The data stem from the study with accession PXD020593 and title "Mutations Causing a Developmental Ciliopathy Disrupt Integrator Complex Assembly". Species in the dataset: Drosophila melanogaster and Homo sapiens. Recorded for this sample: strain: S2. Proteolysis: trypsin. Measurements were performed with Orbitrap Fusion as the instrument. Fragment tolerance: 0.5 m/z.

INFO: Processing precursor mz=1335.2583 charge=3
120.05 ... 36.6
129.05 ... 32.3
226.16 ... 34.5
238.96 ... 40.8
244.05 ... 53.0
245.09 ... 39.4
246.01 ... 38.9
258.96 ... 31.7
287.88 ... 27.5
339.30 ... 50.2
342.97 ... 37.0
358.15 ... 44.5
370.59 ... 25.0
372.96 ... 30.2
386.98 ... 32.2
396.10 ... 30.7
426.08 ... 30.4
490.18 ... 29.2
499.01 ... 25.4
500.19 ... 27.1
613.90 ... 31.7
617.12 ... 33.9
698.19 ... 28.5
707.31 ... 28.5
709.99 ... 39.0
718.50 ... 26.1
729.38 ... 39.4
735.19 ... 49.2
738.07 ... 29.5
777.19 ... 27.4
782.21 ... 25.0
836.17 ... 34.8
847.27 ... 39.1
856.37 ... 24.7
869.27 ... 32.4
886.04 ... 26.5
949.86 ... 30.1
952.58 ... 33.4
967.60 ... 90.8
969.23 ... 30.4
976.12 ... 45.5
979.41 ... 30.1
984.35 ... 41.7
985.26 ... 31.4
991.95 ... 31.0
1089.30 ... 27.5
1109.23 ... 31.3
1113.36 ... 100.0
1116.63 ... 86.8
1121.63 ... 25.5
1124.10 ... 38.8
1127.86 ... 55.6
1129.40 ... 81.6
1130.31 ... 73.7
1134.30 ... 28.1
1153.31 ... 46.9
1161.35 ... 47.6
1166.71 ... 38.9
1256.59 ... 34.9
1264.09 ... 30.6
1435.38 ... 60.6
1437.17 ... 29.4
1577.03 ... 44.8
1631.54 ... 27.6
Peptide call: QQFLQTILHQDDNEEEEENEVPDDEMINMMIAR
Posterior probability: 90%
Next best: -
PTMs: none
Monoisotopic mass: 4002.7558 Da
Error: -0.7 ppm
Share of listed intensity explained: 15%
Backbone bonds with an ion: 5 of 32
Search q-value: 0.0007
Protein match: ATP-dependent helicase brm (brm, P25439)
Location: 1262-1294
Taxon: Drosophila melanogaster
Observed mass: 4002.753 Da
Order taken from the database: Q1-E14, E15-V21, P22-E25, M26-I27, N28-M29, M30-R33
Fragment assignments: y12 = 1435.38; y6 = 735.19; b2-H2O = 238.96; immonium F = 120.05; y8 = 979.41; y4 = 490.18; b4-NH3 = 500.19; y12^2+ = 718.50; b4-H2O = 499.01; b13-H2O^2+ = 782.21; b14^2+ = 856.37